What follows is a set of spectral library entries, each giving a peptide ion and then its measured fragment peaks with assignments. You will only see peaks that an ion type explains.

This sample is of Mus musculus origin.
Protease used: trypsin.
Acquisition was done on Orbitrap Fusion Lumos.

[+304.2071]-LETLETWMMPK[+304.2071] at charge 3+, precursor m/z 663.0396
[102.056, 160] imm E
[104.053, 180] imm M
[159.092, 938] imm W
[243.138, 205] internal-LE
[274.691, 144] y2++
[305.217, 317] cleaved tag
[418.302, 243] b1
[451.322, 859] y1
[547.351, 174] b2
[548.378, 1000] y2
[648.394, 350] b3
[761.482, 245] b4
[890.524, 264] b5
[973.560, 460] b6-H2O
[991.564, 248] b6
Probability correct: 99%

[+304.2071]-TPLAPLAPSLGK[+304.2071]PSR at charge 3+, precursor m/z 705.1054
[169.099, 103] internal-AP
[175.120, 283] y1
[183.150, 353] internal-PL-CO
[211.145, 441] internal-PL
[282.183, 471] internal-PLA
[305.216, 464] cleaved tag
[378.269, 119] a1
[406.264, 1000] b1
[564.848, 103] y8-NH3++
[573.354, 219] y8++
[608.870, 227] y9++
[616.405, 494] b3
[687.439, 950] b4
[713.951, 337] y11++
[749.458, 110] y12++
[787.500, 134] internal-PSLGK[+304.2071]
[848.539, 126] y5
[854.520, 209] y14++
[1128.691, 136] y8-NH3
[1145.703, 959] y8
[1199.692, 110] y9-NH3
[1216.738, 238] y9
[1426.890, 735] y11
Probability correct: 99%

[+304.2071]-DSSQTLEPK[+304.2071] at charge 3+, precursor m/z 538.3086
[101.071, 124] imm Q
[102.055, 77] imm E
[187.145, 117] internal-TL-CO
[215.141, 83] internal-TL
[243.136, 33] internal-LE
[274.691, 354] y2++
[305.215, 101] cleaved tag
[420.243, 165] b1
[451.322, 493] y1
[479.277, 25] a2
[489.267, 58] b2-H2O
[507.274, 223] b2
[548.375, 1000] y2
[566.310, 69] a3
[576.295, 201] b3-H2O
[594.307, 395] b3
[659.411, 107] y3-H2O
[677.418, 44] y3
[704.358, 48] b4-H2O
[722.365, 433] b4
[795.419, 74] a5
[805.402, 353] b5-H2O
[823.415, 273] b5
Probability correct: 99%

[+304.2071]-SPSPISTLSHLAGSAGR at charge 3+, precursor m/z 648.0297
[110.072, 1000] imm H
[158.093, 73] y1-NH3
[175.120, 207] y1
[183.150, 147] internal-PI-CO
[211.145, 95] internal-PI
[215.115, 64] y2-NH3
[223.157, 72] internal-HL-CO
[225.099, 184] internal-SH
[251.152, 90] internal-HL
[305.217, 323] cleaved tag
[338.185, 126] internal-LSH
[384.715, 89] y8++
[392.248, 377] b1
[447.233, 200] y5
[518.270, 610] y6
[558.323, 483] b3-H2O
[576.334, 993] b3
[631.353, 490] y7
[751.399, 65] y8-NH3
[768.411, 323] y8
[786.474, 167] b5
[837.437, 85] y9-H2O
[855.448, 475] y9
[968.529, 140] y10
[974.547, 74] b7
[1069.586, 102] y11
[1156.622, 277] y12
[1366.760, 65] y14
Probability correct: 99%

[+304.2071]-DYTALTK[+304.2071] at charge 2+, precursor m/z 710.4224
[305.216, 747] cleaved tag
[420.243, 449] b1
[451.322, 1000] y1
[552.372, 273] y2
[583.308, 150] b2
[684.351, 291] b3
[755.390, 575] b4
[868.473, 289] b5
[969.512, 184] b6
Probability correct: 99%